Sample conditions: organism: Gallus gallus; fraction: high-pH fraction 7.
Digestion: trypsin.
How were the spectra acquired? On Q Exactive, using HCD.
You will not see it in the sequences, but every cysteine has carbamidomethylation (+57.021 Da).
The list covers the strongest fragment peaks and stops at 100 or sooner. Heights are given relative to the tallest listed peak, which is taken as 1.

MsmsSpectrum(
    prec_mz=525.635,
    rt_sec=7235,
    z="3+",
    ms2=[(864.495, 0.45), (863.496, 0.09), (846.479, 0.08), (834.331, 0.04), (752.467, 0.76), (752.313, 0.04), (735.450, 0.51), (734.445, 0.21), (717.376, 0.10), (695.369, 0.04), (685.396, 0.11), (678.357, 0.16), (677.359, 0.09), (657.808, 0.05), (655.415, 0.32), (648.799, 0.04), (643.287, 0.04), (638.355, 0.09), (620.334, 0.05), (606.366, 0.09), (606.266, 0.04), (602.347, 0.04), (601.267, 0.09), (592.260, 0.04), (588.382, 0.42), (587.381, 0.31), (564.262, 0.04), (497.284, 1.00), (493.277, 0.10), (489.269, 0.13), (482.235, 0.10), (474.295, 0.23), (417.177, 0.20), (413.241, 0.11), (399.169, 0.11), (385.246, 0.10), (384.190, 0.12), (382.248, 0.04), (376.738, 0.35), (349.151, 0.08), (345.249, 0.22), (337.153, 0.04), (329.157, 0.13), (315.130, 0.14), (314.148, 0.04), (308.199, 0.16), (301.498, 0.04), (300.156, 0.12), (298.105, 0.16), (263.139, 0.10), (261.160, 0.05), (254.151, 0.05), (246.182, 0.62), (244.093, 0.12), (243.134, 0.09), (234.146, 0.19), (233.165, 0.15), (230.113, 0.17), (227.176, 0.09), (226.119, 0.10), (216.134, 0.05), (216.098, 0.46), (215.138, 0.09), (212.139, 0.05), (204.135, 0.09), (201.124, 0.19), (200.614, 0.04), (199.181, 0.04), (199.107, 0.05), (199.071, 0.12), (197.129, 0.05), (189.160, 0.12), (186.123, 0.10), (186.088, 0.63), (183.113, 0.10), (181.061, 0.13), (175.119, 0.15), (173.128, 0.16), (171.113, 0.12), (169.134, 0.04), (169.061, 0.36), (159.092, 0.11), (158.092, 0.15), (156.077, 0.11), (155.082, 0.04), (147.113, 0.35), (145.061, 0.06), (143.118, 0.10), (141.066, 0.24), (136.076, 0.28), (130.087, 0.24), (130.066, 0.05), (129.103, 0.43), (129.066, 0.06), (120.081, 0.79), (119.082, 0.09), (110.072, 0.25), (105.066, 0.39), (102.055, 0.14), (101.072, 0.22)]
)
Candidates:
1) TQTPPLGQPPQLGLK: strong
Molecular formula: C71H119N19O21; Share of listed intensity explained: 19%; Cleavages seen: 6 of 14; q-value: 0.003; Residues whose order the peaks leave open: T1-Q2, T3-L6, P10-L14
Peak identities: {"101.072": "Imm-Q", "129.103": "y1-H2O", "130.087": "y1-NH3", "147.113": "y1", "230.113": "b2", "376.738": "y7++", "638.355": "b6", "655.415": "y6", "677.359": "b7-H2O", "695.369": "b7", "752.467": "y7", "863.496": "y8-NH3"}